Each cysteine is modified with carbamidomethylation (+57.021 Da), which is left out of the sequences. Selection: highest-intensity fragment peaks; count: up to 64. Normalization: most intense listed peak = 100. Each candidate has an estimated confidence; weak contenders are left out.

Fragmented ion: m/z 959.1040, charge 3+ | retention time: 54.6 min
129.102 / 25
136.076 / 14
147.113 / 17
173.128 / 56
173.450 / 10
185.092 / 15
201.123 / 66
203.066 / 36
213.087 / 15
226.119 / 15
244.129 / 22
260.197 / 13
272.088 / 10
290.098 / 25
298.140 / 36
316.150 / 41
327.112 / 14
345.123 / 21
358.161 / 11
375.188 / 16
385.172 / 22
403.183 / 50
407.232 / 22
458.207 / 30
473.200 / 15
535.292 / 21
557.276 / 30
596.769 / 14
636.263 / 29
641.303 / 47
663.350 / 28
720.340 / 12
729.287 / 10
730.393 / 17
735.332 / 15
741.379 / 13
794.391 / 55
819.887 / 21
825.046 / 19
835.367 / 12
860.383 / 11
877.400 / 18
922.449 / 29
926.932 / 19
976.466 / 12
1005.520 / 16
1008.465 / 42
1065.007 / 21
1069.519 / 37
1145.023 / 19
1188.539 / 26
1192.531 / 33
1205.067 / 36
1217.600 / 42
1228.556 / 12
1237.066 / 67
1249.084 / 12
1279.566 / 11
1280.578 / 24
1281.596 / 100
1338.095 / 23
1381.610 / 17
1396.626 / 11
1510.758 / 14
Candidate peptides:
* LSDSPSCLVYDKNDPDFQMQQM[+15.9949]LK	confident
Theoretical neutral mass: 2874.2874 Da; Precursor error: +1.0 ppm; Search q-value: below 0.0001; Protein match: Chaperone protein HtpG (htpG, A0AA86AMI3); Measured neutral mass: 2874.290 Da; Stretches of unproven order: V9-Y10, K12-N13, P15-D16
Matched peaks:
1281.60  y10
1237.07  y20(2+)
201.12  b2
173.13  a2
794.39  y6
403.18  b4
641.30  y10(2+)
1217.60  y10-CH4SO
1008.47  y16(2+)
316.15  b3
1069.52  y8
1205.07  y20-CH4SO(2+)
298.14  b3-H2O
203.07  internal SD
458.21  internal PSCL
557.28  internal PSCLV
922.45  y7
663.35  y5
1188.54  y19(2+)
129.10  y1-H2O
290.10  internal SDS
1280.58  y21(2+)
1338.10  y22(2+)
385.17  b4-H2O
407.23  y3
244.13  internal DK
819.89  y13(2+)
345.12  internal PSC
1065.01  y17(2+)
535.29  y4
1145.02  y18(2+)
877.40  y14(2+)
730.39  y6-CH4SO
147.11  y1
1381.61  y23(2+)
1005.52  y8-CH4SO
375.19  a4
213.09  internal DP
185.09  internal SP
473.20  internal DKND
136.08  imm. Y
327.11  internal PSC-H2O
260.20  y2
720.34  internal PSCLVY
1228.56  y20-NH3(2+)
976.47  y16-CH4SO(2+)
860.38  b8
1396.63  y11
729.29  b7-H2O
272.09  internal SDS-H2O

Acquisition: Species in the dataset: Sulfurospirillum multivorans and Sulfurospirillum cavolei NBRC 109482. Sample conditions: material: cells; extract: crude extract, short SDS gel cleanup. Digestion protease: trypsin. Mass spectrometer Orbitrap Fusion, fragmentation HCD.